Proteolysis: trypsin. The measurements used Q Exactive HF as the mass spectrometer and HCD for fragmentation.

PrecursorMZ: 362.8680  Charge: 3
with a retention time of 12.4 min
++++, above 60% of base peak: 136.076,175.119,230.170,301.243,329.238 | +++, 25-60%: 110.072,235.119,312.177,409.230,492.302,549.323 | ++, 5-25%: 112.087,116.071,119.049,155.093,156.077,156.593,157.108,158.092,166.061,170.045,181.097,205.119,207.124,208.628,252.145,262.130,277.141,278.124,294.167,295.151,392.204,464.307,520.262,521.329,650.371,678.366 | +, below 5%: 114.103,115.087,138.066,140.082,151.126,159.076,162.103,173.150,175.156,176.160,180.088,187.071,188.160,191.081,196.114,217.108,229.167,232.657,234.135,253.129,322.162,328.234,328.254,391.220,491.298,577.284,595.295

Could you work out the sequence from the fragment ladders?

From precursor m/z 362.8680 and charge 3+, the neutral mass comes to 1085.582 Da.

Stepping through the y ions from the C-terminus, beginning from water plus a proton (19.018):
y1 175.119: +156.101 = R
y2 312.177: +137.058 = H
y3 409.230: +97.053 = P
y 595.295: +186.065 = a gap (could be W, or A + D, or E + G, in either order)
Step from the last y ion to MH+: 491.29 = a gap (could be V + Y, after taking off the terminal +229.16, in either order)

Start at 1.007 (a proton) and follow the b series from the N-terminus:
b1 329.238: +328.231 = V with the terminal +229.16
b2 492.302: +163.064 = Y
b3 549.323: +57.021 = G
b4 678.366: +129.043 = E
From the final b ion to the full peptide (MH+, water subtracted): 390.21 = a gap of unknown composition

The match is [+229.1629]-VYGEPHR (calculated mass 1085.582 Da).

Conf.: confident, 99%
Fragment assignments: 110.07 (imm. H), 112.09 (imm. R-NH3), 136.08 (imm. Y), 156.59 (y2^2), 157.11 (y1-H2O), 158.09 (y1-NH3), 159.08 (int(GE-CO)), 175.12 (y1), 187.07 (int(GE)), 205.12 (y3^2), 207.12 (int(PH-CO)), 230.17 (intact tag), 235.12 (int(PH)), 294.17 (y2-H2O), 295.15 (y2-NH3), 301.24 (a1), 312.18 (y2), 329.24 (b1), 391.22 (y3-H2O), 392.20 (y3-NH3), 409.23 (y3), 464.31 (a2), 492.30 (b2), 520.26 (y4-H2O), 521.33 (a3), 549.32 (b3), 577.28 (y5-H2O), 595.30 (y5), 650.37 (a4), 678.37 (b4)